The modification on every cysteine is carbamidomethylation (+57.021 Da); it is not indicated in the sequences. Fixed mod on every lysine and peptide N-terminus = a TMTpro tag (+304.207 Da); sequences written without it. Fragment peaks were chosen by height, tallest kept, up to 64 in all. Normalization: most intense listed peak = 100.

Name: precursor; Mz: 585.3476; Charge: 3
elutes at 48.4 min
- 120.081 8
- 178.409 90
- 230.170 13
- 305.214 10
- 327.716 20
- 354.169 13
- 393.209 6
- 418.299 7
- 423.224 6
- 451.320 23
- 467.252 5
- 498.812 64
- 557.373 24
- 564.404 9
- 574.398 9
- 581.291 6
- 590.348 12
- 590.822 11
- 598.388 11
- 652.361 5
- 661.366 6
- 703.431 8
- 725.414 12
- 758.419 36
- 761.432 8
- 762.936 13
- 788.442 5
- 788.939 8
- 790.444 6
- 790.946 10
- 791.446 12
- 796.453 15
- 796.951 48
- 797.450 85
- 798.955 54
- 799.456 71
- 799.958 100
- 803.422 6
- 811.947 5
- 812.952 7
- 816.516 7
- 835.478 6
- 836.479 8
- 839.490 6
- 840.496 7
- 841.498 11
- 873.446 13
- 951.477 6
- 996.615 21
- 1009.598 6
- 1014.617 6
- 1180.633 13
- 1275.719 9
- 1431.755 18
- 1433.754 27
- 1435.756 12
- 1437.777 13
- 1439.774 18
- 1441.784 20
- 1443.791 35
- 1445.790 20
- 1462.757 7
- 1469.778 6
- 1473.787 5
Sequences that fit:
1. LRPPIDCFK: 99%
Modifications: only the fixed ones; Chemical formula: C68[13C]14H134N16[15N]4O19S; Monoisotopic mass: 1753.0206 Da; Precursor mass error: +0.2 ppm; Intensity explained: 24%; Backbone bonds with an ion: 6 of 8; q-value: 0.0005; Species: Homo sapiens
Fragment ions: y1 at 451.320; y2 at 598.388; y3 at 758.419; y4 at 873.446; y7 at 1180.633; y7^2 at 590.822; b1 at 418.299; b2 at 574.398; b6 at 996.615; b6^2 at 498.812; b8^2 at 652.361; b2-NH3 at 557.373; b3-NH3^2 at 327.716; internal PPID at 423.224; immonium F at 120.081; tag ion at 305.214

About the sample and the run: Derived from Homo sapiens. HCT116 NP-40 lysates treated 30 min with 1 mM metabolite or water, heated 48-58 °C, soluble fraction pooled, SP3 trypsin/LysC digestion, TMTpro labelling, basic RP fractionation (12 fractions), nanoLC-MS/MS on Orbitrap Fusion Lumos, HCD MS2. Sample conditions: strain: HCT116; material: cell lysate; extract: soluble fraction after 48-58 °C heat gradient; multiplexed treatments: water control, O-acetyl-ADP-ribose, ADP-ribose, nicotinamide, NAD, AMP (1 mM each). Protease for the digest: trypsin. Instrument: Orbitrap Fusion Lumos (fragmentation by HCD).